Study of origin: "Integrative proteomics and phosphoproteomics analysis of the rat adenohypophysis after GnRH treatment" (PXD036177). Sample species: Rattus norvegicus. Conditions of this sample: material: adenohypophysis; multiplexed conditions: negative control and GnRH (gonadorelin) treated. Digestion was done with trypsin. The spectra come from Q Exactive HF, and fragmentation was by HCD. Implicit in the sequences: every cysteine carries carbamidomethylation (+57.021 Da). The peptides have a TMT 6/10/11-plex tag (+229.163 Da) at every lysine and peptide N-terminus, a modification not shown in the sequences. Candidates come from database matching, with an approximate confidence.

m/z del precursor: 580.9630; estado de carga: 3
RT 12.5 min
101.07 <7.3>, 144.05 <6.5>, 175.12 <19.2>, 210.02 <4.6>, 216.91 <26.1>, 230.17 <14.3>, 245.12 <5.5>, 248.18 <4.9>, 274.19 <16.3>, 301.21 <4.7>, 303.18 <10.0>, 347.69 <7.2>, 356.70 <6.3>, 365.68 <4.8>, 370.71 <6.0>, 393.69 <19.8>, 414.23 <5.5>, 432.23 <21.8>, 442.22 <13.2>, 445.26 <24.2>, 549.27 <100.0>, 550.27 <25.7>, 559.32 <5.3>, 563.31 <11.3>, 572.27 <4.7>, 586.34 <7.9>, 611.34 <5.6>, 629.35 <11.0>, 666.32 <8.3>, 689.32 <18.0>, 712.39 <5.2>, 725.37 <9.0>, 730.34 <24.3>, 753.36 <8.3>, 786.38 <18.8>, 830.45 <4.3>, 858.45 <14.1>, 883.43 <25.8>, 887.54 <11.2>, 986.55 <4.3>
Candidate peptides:
* ASGPSTQPPPSSDGAR	0.99
Modified residues: only the fixed ones | Bonds covered: 8 of 15 | Neutral mass: 1739.867 Da
Peak assignments: 101.07 imm(Q) | 175.12 y1+ | 230.17 whole tag | 301.21 b1+ | 303.18 y3+ | 393.69 y8++ | 442.22 y9++ | 445.26 b3+ | 611.34 b5-H2O+ | 629.35 b5+ | 689.32 y7+ | 712.39 b6-H2O+ | 786.38 y8+ | 858.45 b7+ | 883.43 y9+